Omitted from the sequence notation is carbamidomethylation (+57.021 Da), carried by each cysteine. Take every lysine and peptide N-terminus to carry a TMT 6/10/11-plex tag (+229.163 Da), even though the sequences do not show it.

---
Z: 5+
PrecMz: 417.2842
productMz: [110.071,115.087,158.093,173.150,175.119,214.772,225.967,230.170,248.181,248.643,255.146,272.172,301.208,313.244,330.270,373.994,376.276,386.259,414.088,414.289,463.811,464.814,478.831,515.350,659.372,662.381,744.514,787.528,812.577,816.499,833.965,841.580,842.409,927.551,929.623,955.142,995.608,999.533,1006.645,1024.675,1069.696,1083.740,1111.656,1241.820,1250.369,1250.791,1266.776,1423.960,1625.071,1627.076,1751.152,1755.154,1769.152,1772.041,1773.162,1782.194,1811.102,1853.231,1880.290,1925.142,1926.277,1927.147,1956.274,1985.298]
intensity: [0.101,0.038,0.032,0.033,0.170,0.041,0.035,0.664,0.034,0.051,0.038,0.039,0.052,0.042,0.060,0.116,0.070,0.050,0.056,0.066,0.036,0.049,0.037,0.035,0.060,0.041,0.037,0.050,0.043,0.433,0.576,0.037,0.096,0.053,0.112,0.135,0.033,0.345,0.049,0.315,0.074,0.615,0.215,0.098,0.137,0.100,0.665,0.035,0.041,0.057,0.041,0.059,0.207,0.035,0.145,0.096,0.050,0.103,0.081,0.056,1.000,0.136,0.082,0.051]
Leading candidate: APEKKPLVKR, very likely
Molecular formula: C85[13C]16H176N20[15N]4O21 | Calculated monoisotopic mass: 2081.3860 Da | Error: -0.7 ppm | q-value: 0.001 | Order taken from the database: P2-K5, P6-K9
Fragment assignments: 158.09 y1-NH3, 175.12 y1, 230.17 whole tag, 301.21 b1, 515.35 y2-NH3, 841.58 y5, 1241.82 b5, 1782.19 y9

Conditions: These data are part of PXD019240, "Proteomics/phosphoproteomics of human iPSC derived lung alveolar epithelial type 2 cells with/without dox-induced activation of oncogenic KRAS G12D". Source organism: Homo sapiens. The sample: strain: iPSC line with NKX2-1 GFP and SFTPC tdTomato reporters; material: iPSC-derived alveolar epithelial type 2 cells; genotype: doxycycline-inducible KRAS G12D in AAVS1; extract: phosphopeptide enrichment; tmt mix: doxycycline vs vehicle. Digest: trypsin. Acquisition instrument: Q Exactive HF-X. Processing: isotope clusters collapsed and converted to charge 1; other peaks left as measured.